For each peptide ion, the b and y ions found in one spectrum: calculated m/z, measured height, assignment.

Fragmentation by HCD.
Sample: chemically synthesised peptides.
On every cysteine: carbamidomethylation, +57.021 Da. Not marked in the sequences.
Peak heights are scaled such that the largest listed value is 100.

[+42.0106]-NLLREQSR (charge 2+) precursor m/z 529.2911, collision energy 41
175.119 92 y1
262.151 22 y2
270.145 100 b2
383.229 12 b3
390.210 44 y3
394.722 8 y6^2
451.264 17 y7^2
519.252 78 y4
539.330 23 b4
668.373 22 b5
796.431 20 b6
883.463 17 b7

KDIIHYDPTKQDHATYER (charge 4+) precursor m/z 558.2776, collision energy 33
175.119 44 y1
244.129 9 b2
304.182 16 b5^2
357.213 8 b3
383.188 3 y9^3
385.713 3 b6^2
388.688 24 y6^2
443.227 39 b7^2
446.201 4 y7^2
449.221 36 y11^3
467.225 12 y3
470.297 15 b4
487.564 2 y12^3
510.231 5 y8^2
531.267 3 b13^3
541.918 4 y13^3
554.946 3 b14^3
568.273 40 y4
574.278 26 y9^2
587.604 32 y14^3
606.325 3 b10^2
607.356 21 b5
624.802 24 y10^2
625.299 28 y15^3
639.310 36 y5
662.994 5 y16^3
670.354 5 b11^2
673.328 100 y11^2
701.336 32 y17^3
730.842 16 y12^2
770.420 3 b6
776.369 22 y6
812.374 19 y13^2
880.903 8 y14^2
885.446 5 b7
891.396 12 y7
937.445 2 y15^2
1019.454 11 y8
1147.549 2 y9

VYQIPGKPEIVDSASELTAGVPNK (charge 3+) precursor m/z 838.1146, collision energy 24
147.113 3 y1
261.156 4 y2
263.139 9 b2
358.208 100 y3
391.198 64 b3
457.277 13 y4
504.282 28 b4
514.298 17 y5
563.319 1 b10^2
585.336 14 y6
601.334 1 b5
658.356 2 b6
670.366 2 b12^2
686.383 23 y7
713.882 4 b13^2
749.401 2 b14^2
792.917 3 b15^2
799.467 13 y8
857.438 6 b16^2
913.980 5 b17^2
928.510 8 y9
956.505 4 y19^2
964.504 7 b18^2
1000.023 1 b19^2
1005.031 60 y20^2
1012.546 2 b9
1015.542 22 y10
1028.533 10 b20^2
1061.573 10 y21^2
1078.068 6 b21^2
1086.579 4 y11
1125.630 8 b10
1126.594 5 b22^2
1173.611 4 y12
1224.699 3 b11
1288.638 6 y13
1339.726 2 b12
1387.706 1 y14
1426.758 1 b13
1497.795 2 b14
1726.886 1 y17

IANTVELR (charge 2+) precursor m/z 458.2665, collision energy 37
175.119 100 y1
185.128 28 b2
288.203 42 y2
417.246 26 y3
516.314 34 y4
617.362 35 y5
731.405 85 y6
802.442 91 y7

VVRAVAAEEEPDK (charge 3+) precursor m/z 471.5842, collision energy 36
147.113 20 y1
178.126 1 b3^2
199.144 2 b2
213.645 3 b4^2
262.140 24 y2
263.179 2 b5^2
355.245 13 b3
359.193 100 y3
426.282 20 b4
488.235 8 y4
525.351 32 b5
596.388 49 b6
607.804 2 y11^2
617.278 14 y5
657.338 3 y12^2
667.425 24 b7
746.320 11 y6
796.468 9 b8
817.357 7 y7
888.395 2 y8
925.510 3 b9

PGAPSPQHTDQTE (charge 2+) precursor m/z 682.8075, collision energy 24
148.060 10 y1
155.081 39 b2
226.119 100 b3
249.108 35 y2
323.171 12 b4
377.167 14 y3
410.203 57 b5
558.757 53 b11^2
570.252 65 y10^2
593.241 14 y5
605.770 17 y11^2
609.281 55 b12^2
635.315 33 b7
730.300 32 y6
772.374 15 b8
873.421 17 b9
955.412 55 y8
988.448 18 b10
1116.507 26 b11
1139.496 74 y10
1267.555 19 y12

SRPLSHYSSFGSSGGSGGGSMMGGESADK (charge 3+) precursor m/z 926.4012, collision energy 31
147.113 16 y1
244.140 36 b2
262.140 31 y2
333.177 19 y3
339.688 52 b6^2
420.209 54 y4
421.219 52 b7^2
454.277 24 b4
464.735 60 b8^2
508.251 37 b9^2
541.309 40 b5
581.786 23 b10^2
606.273 28 y6
610.296 59 b11^2
653.812 21 b12^2
663.294 100 y7
678.368 97 b6
697.328 14 b13^2
754.350 18 b15^2
794.335 72 y8
797.866 11 b16^2
826.377 13 b17^2
841.432 52 b7
854.887 9 b18^2
883.398 16 b19^2
925.370 40 y21^2
926.914 29 b20^2
928.464 20 b8
1012.407 28 y10
1015.496 16 b9
1069.429 27 y11
1126.450 39 y12
1162.564 20 b10
1183.472 73 y13
1219.585 27 b11
1270.504 30 y14
1306.617 16 b12
1327.525 26 y15
1384.547 46 y16
1450.671 10 b14
1471.579 29 y17
1507.692 9 b15
1615.632 28 y19

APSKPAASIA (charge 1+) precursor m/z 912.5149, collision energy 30
169.097 25 b2
256.129 19 b3
384.224 39 b4
481.277 11 b5
529.298 100 y6
552.314 26 b6
623.351 44 b7
657.393 22 y7
710.383 31 b8
744.425 6 y8
823.467 53 b9
841.478 12 y9

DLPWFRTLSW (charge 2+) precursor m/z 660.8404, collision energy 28
205.097 7 y1
229.118 4 b2
292.129 11 y2
326.171 2 b3
546.785 100 y8^2
662.362 4 y5
809.430 13 y6
995.510 8 y7
1029.552 4 b8
1092.562 14 y8
1116.584 3 b9